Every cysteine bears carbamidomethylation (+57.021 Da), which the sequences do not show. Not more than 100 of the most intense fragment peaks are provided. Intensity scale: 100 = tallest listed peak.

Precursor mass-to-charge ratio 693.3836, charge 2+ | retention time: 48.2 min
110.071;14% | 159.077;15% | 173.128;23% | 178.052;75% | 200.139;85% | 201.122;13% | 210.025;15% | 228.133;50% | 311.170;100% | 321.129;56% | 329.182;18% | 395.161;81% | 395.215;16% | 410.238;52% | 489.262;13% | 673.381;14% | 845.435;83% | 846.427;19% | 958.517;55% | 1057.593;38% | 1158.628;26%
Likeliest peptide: NLTVIGDAIDNIK
Assignment confidence: confident
Precursor error: -2.6 ppm
Source protein: DNA polymerase III subunit alpha (dnaE, A0A9R0NU40)
Position in protein: 595-607
Taxon: Amycolatopsis mediterranei
Order not fixed by the main ion series: N1-L2, G6-D7, A8-I9, D10-K13
Labelled peaks:
ion	m/z
TV-28 internal	173.128
a2	200.139
TV internal	201.122
b2	228.133
b3-18	311.170
b3	329.182
b4-18	410.238
y4	489.262
y6	673.381
y8	845.435
y9	958.517
y10	1057.593
y11	1158.628

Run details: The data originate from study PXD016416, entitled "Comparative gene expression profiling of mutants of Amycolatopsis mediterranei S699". Sampled organism(s): Amycolatopsis mediterranei S699. Proteins were cut into peptides with trypsin. Source instrument: Q Exactive.